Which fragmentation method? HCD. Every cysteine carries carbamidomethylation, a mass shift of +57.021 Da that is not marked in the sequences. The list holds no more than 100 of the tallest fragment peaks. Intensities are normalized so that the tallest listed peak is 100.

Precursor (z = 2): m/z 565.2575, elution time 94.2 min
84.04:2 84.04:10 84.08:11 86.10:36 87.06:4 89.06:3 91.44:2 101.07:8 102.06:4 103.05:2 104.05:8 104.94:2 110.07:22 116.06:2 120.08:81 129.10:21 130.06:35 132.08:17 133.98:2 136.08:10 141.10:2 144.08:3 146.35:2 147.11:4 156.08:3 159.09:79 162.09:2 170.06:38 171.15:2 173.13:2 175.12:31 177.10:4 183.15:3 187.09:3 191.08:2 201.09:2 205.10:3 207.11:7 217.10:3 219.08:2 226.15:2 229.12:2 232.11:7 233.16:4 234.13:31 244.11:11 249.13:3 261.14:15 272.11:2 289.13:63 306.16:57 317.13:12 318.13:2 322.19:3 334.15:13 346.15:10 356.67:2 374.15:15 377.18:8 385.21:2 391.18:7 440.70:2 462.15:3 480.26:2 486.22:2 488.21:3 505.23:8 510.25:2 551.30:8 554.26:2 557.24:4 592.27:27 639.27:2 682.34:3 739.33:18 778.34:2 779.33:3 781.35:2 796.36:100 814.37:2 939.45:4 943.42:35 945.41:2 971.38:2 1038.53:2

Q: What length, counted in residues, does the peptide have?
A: It contains 9 residues.

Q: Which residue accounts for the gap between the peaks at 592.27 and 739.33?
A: The gap amounts to 147.06; the matching residue is phenylalanine (F) at residue mass 147.07.

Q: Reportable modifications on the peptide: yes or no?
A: Modifications to report: none.

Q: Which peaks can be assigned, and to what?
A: 175.12 [y1+]; 377.18 [y3+]; 505.23 [y4+]; 592.27 [y5+]; 739.33 [y6+]; 796.36 [y7+]; 943.42 [y8+]; 334.15 [b2+]; 391.18 [b3+]; 488.21 [y4-NH3+]; 778.34 [y7-H2O+]; 779.33 [y7-NH3+]; 306.16 [a2+]; 177.10 [int. FG-CO]; 205.10 [int. FG]; 84.04 [immonium Q-NH3]; 101.07 [immonium Q]; 120.08 [immonium F]; 159.09 [immonium W]

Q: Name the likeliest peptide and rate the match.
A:
1. WFGFSQSDR, probability 99%

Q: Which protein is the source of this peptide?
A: eEF1A lysine and N-terminal methyltransferase (METTL13, Q8N6R0), residues 536 to 544.

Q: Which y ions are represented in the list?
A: y1, y3, y4, y5, y6, y7 and y8.

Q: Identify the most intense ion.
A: You are looking at y7+ at m/z 796.36, which corresponds to the last 7 residues (GFSQSDR), charge 1+.

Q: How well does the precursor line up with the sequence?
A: A theoretical m/z of 565.2567 puts the error at +1.4 ppm.